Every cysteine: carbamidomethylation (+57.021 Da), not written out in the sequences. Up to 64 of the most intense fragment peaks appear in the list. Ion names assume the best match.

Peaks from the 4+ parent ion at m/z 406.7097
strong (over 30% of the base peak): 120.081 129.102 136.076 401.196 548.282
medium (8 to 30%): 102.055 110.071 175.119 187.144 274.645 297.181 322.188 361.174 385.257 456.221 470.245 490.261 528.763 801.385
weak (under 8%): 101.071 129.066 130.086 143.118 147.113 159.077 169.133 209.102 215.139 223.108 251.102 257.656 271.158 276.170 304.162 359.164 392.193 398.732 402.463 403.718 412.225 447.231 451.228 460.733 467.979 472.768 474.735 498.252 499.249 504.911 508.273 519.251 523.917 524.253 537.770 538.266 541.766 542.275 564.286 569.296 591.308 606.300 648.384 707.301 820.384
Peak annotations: {"b5": 548.28, "imm Y": 136.08, "b7-H2O++": 401.20, "y1": 175.12, "imm E": 102.06, "b7-H2O": 801.39, "y4": 447.23, "b8++": 460.73, "y2": 276.17, "precursor-NH3++++": 402.46}
What it could be:
1. YAAEIRDTTRNGTR, 90%
Theoretical neutral mass: 1622.8125 Da; Error: -1.7 ppm; Share of listed intensity explained: 26%; Backbone bonds with an ion: 5 of 13; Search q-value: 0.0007; Order not fixed by the main ion series: Y1-I5, R6-T8, T9-R10, N11-G12

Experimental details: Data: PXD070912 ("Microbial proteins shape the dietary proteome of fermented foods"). Bead-beating lysis in 5% SDS, S-Trap digestion with trypsin, 1 µg peptides on 75 cm PepMap C18 nanoLC, 140 min gradient, Orbitrap Exploris 480 DDA top-15. Sample details: material: tempeh; extract: SDS lysate, S-Trap tryptic peptides. The sample was digested using trypsin. The measurements used Orbitrap Exploris 480 as the mass spectrometer and HCD for fragmentation.